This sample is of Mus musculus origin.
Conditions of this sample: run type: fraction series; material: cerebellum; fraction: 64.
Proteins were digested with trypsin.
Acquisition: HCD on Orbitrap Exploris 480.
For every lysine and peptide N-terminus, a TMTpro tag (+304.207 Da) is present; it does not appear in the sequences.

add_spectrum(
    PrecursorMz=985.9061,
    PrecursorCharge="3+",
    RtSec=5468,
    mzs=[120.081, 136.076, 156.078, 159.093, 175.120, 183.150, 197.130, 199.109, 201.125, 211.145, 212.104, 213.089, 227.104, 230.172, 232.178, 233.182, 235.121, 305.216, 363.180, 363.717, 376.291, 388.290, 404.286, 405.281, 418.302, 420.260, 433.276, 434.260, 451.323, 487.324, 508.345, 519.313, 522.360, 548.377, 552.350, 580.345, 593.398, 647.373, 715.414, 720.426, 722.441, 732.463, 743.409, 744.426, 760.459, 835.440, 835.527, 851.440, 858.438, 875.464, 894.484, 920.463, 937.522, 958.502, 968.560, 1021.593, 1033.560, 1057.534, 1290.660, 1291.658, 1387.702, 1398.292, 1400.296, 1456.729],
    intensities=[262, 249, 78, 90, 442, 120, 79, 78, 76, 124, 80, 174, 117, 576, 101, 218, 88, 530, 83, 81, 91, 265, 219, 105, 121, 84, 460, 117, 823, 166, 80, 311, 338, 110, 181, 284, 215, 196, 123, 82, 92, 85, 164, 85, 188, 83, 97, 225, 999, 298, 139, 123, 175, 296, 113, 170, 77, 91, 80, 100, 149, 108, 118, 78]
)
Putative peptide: VDQLSGEQEVLKGELEAAK
Certainty: almost certain, 99%
Formula: C111[13C]21H222N26[15N]6O42
Calculated monoisotopic mass: 2954.6746 Da
Backbone bonds with an ion: 12 of 18
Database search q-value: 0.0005
From protein: C-Jun-amino-terminal kinase-interacting protein 3 (Mapk8ip3, Q9ESN9)
Position in protein: 449-467
Organism: Mus musculus
Ions assigned: y1 at 451.323; cleaved tag at 305.216; y2 at 522.360; b2 at 519.313; b1 at 404.286; y3 at 593.398; b3 at 647.373; b4 at 760.459; y7 at 1021.593; b9 isotope at 1291.658; y5 at 835.527; y4 at 722.441; a1 at 376.291; a4 at 732.463; b9 at 1290.660; b7 at 1033.560